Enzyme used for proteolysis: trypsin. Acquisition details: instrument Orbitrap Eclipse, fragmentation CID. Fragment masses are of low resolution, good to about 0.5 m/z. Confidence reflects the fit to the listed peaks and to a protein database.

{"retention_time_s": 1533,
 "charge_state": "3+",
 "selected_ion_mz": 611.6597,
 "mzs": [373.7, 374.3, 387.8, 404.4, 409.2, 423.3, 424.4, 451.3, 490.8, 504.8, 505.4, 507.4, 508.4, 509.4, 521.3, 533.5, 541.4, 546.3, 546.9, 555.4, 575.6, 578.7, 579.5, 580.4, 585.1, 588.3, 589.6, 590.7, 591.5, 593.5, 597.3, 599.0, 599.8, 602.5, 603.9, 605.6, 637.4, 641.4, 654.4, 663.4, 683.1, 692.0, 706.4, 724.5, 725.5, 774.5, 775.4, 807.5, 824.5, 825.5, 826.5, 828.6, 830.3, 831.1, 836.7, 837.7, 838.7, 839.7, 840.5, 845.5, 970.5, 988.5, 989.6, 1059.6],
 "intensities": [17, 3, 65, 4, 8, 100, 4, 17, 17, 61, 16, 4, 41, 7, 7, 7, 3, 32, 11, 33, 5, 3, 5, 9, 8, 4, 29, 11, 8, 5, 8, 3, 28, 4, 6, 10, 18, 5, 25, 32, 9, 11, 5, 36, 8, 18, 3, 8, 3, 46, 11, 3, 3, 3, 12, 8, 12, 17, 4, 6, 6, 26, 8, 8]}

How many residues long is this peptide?
Residues: 12.

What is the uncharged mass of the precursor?
Using (m/z − 1.00728) × 3, the mass is 1831.957 Da.

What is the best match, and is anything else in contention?
(tmtpro)-STSGHAYTDTGK(tmtpro)
Reliability: high, 99%

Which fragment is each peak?
451.3 is y_1; 508.4 is y_2; 724.5 is y_4; 825.5 is y_5; 988.5 is y_6; 1059.6 is y_7; 599.0 is y_8++; 580.4 is b_3; 637.4 is b_4; 774.5 is b_5; 387.8 is b_5++; 845.5 is b_6; 423.3 is b_6++; 504.8 is b_7++; 555.4 is b_8++; 663.4 is b_10++; 692.0 is b_11++; 706.4 is y_4-H2O; 807.5 is y_5-H2O; 970.5 is y_6-H2O; 546.3 is b_8-H2O++; 603.9 is b_9-H2O++; 654.4 is b_10-H2O++; 683.1 is b_11-H2O++; 605.6 is p-H2O+++; 509.4 is y_2 13C; 725.5 is y_4 13C; 775.4 is b_5 13C; 826.5 is y_5 13C; 989.6 is y_6 13C

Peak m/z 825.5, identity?
The ion at m/z 825.5 is y_5, corresponding to the last 5 residues (TDTGK), charge 1+.

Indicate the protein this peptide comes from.
Non-selective voltage-gated ion channel VDAC3 (VDAC3, Q9Y277), residues 42 to 53.

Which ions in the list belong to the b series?
b3, b4, b5, b6, b7, b8, b10 and b11.

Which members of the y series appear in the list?
y1, y2, y4, y5, y6, y7 and y8.